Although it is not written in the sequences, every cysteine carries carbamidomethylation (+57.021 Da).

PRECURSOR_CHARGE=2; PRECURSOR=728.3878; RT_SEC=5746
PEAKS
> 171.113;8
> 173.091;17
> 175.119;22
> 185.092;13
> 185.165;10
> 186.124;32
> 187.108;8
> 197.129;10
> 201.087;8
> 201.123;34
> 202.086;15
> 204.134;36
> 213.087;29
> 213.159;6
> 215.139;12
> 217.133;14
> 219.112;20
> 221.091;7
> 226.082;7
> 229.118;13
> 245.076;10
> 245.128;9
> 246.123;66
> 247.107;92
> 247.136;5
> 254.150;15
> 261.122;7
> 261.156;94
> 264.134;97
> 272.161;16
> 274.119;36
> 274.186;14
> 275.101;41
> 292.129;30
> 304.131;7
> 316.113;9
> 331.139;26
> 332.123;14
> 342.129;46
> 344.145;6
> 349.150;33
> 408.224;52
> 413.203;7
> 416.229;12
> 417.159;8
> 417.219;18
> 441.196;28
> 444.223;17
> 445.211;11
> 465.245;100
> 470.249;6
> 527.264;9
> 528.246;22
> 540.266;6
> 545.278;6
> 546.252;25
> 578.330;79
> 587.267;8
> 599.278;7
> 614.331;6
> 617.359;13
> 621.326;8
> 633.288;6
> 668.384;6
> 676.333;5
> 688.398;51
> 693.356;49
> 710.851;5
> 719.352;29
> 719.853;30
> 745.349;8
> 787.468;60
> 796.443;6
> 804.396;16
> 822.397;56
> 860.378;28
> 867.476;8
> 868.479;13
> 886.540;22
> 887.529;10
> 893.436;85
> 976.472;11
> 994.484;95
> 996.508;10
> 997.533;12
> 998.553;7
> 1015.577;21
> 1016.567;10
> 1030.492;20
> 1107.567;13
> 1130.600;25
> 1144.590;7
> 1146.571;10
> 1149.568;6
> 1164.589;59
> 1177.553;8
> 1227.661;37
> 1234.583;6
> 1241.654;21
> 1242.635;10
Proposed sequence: VEPDEVVATLEVR, probability 0.99
Molecular formula: C63H106N16O23
Precursor error: -0.4 ppm
Bond coverage: 9 of 12
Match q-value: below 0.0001
Source protein: Esterase putative phenylacetic acid degradation-related (Rmet_5184, Q1LCT3)
Organism: Cupriavidus metallidurans
Observed mass: 1454.761 Da
Order not shown by the fragments: V1-E2, T9-E11
Interpreted peaks: 175.119 = y1; 274.186 = y2; 617.359 = y5; 688.398 = y6; 787.468 = y7; 886.540 = y8; 1015.577 = y9; 1130.600 = y10; 1227.661 = y11; 614.331 = y11²⁺; 229.118 = b2; 441.196 = b4; 998.553 = y9-NH3; 1164.589 = b11-H2O; 201.123 = a2; 413.203 = a4

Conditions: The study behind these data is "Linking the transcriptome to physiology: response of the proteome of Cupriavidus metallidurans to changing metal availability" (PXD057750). Species of origin: Cupriavidus metallidurans CH34. Digestion: trypsin. Peptides were fragmented with HCD and the spectra were recorded on Orbitrap Exploris 480.